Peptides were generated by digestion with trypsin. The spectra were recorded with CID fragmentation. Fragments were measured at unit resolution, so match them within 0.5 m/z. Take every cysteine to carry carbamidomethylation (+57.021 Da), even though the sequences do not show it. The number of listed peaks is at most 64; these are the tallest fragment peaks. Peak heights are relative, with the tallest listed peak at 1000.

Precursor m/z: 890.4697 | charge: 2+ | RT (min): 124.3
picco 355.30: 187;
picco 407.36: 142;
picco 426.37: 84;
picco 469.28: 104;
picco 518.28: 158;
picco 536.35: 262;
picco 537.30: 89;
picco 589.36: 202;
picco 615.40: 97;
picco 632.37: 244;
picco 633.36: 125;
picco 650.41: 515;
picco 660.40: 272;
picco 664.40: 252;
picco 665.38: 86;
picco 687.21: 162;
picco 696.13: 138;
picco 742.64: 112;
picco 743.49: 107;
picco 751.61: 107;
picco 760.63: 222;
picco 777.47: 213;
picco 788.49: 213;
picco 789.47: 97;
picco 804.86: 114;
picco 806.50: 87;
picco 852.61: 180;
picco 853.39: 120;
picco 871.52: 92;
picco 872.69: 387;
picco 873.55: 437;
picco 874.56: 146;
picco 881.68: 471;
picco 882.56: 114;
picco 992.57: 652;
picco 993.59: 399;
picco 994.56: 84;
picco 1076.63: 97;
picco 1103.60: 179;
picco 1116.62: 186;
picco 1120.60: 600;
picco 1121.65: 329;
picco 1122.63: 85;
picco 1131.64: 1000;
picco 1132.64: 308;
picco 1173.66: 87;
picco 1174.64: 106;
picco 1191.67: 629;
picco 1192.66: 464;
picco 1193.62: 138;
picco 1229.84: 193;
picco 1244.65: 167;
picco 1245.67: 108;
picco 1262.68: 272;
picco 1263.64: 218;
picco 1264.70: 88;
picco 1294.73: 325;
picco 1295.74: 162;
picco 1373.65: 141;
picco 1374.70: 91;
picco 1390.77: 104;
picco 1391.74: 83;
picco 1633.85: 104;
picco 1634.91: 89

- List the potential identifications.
  FLEQAAQTNLQEFLK
Confidence in the match: 99%

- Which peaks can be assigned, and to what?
  407.36 y3; 518.28 b4; 536.35 y4; 537.30 y4 isotope; 589.36 b5; 632.37 a6; 660.40 b6; 664.40 y5; 665.38 y5 isotope; 696.13 y12++; 760.63 y13++; 777.47 y6; 788.49 b7; 789.47 b7 isotope; 871.52 b8-H2O; 881.68 prec-H2O++; 992.57 y8; 993.59 y8 isotope; 1103.60 y9-NH3; 1116.62 b10; 1120.60 y9; 1121.65 y9 isotope; 1173.66 y10-H2O; 1174.64 y10-NH3; 1191.67 y10; 1192.66 y10 isotope; 1244.65 b11; 1262.68 y11; 1263.64 y11 isotope; 1373.65 b12; 1374.70 b12 isotope; 1390.77 y12; 1391.74 y12 isotope; 1633.85 b14; 1634.91 b14 isotope

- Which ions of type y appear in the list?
  y3, y4, y5, y6, y8, y9, y10, y11, y12 and y13.